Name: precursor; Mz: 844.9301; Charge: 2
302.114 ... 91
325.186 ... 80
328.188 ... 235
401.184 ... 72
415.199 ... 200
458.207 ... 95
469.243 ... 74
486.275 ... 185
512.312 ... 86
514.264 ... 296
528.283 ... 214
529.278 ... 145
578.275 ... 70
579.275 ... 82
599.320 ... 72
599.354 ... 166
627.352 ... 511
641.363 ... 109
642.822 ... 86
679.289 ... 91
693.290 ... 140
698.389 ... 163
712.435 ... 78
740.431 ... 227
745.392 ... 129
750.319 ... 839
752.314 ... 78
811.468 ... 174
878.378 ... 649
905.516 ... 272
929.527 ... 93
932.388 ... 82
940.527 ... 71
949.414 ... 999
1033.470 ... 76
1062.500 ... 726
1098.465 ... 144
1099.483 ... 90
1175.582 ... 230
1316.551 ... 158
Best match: LVDWLLAQGDC(+71.04)QTR
Conf.: confident
Modifications: propionamide on C11
Molecular formula: C73H117N21O23S
Precursor error: +6.2 ppm
Bond coverage: 8 of 13
From protein: Phosphatidylinositol 3,4,5-trisphosphate-dependent Rac exchanger 1 protein (PREX1, Q8TCU6)
Species: Homo sapiens
Precursor neutral mass: 1687.846 Da
Order taken from the database: L1-D3, C11-R14
Labelled peaks:
internal-DW 302.11
b3 328.19
internal-VDW 401.18
internal-DWL 415.20
b4 514.26
internal-DWLL 528.28
y4 578.28
a5 599.35
b5 627.35
y5 693.29
a6 712.44
b6 740.43
y6 750.32
b7 811.47
y7 878.38
y8-NH3 932.39
y8 949.41
y9 1062.50
y10 1175.58

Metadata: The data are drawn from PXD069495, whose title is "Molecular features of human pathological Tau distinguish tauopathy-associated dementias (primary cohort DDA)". The sample was obtained from Homo sapiens. The sample: material: cerebral cortex; clinical group: chronic traumatic encephalopathy; extract: sarkosyl-insoluble fraction. Protein cleavage by trypsin. Spectra were acquired on timsTOF Pro.